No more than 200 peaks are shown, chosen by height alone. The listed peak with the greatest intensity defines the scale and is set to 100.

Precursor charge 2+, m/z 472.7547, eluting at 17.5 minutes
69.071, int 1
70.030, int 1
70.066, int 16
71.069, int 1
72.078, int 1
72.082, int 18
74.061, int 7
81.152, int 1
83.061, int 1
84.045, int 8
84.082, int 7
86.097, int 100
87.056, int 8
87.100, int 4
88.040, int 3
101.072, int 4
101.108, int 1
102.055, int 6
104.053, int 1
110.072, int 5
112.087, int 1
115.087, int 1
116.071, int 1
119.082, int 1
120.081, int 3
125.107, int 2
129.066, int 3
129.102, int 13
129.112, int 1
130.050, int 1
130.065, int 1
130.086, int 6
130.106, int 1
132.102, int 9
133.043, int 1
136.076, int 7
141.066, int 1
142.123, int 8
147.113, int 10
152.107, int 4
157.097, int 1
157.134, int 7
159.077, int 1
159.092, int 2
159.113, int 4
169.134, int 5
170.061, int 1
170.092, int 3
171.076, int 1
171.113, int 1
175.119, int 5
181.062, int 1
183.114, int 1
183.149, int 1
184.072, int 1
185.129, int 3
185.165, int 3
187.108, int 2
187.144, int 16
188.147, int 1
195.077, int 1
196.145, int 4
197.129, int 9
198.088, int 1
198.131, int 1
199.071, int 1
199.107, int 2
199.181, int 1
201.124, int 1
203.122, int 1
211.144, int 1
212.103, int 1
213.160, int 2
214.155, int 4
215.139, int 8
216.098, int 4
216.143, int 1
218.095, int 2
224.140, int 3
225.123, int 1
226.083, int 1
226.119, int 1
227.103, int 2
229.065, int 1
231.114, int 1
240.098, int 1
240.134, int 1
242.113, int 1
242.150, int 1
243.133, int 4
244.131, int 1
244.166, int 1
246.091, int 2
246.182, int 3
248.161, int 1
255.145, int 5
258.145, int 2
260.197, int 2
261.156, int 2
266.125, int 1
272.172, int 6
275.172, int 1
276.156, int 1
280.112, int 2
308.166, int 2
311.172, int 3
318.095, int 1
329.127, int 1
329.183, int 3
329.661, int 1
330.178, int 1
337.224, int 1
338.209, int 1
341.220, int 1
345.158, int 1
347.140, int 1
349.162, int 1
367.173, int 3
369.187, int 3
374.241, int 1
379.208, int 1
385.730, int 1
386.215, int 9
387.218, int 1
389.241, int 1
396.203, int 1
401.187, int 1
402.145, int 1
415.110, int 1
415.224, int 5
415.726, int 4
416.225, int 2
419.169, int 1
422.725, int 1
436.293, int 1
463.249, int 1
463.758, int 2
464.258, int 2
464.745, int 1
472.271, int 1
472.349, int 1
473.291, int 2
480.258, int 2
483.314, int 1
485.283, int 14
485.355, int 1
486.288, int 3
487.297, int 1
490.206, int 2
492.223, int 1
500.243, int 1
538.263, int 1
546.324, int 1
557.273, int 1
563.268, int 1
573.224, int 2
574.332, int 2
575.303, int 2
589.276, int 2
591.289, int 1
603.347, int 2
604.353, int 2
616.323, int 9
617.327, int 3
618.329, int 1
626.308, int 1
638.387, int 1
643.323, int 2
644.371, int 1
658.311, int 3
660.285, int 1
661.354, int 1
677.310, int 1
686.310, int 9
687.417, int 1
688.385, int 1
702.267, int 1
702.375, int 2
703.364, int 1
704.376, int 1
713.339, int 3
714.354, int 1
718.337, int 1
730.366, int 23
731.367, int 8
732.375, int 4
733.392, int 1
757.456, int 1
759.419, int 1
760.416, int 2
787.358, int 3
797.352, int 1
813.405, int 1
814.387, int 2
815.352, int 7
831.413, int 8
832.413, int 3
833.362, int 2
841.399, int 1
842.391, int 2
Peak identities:
175.119 y1 +R
272.172 y2 +P
386.215 y3 +N
485.283 y4 +V
616.323 y5 +M
730.366 y6 +N
831.413 y7 +T
215.139 b2 +LT
329.183 b3 +N
255.145 y2-NH3
369.187 y3-NH3
713.339 y6-NH3
813.405 y7-H2O
814.387 y7-NH3
197.129 b2-H2O
311.172 b3-H2O
187.144 a2
198.088 internal TN-H2O
203.122 internal MV-CO
212.103 internal NP
216.098 internal TN
218.095 internal NM-CO
231.114 internal MV
246.091 internal NM
329.127 internal TNM-H2O
345.158 internal NMV
347.140 internal TNM
70.066 imm P
72.082 imm V
74.061 imm T
86.097 imm L/I
87.056 imm N
104.053 imm M
112.087 imm R-NH3
129.112 imm R
71.069 imm P M+1
87.100 imm L/I M+1
188.147 a2 M+1
198.131 b2-H2O M+1
216.143 b2 M+1
387.218 y3 M+1
486.288 y4 M+1
487.297 y4 M+2
617.327 y5 M+1
618.329 y5 M+2
731.367 y6 M+1
732.375 y6 M+2
832.413 y7 M+1
Proposed peptides: {"LTNMVNPR": 0.99}
Formula: C39H69N13O12S; Precursor error: +4.1 ppm; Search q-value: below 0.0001; Precursor neutral mass: 943.495 Da; Order not shown by the fragments: none
Further peaks fit a co-eluting peptide: IDRDGEEL (2+, m/z 473.73): y1 132.102, b4 500.243, b6 686.310, y6 718.337, b7 815.352, y7 833.362

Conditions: The proteins underwent trypsin digestion. Note that fragmentation was by HCD.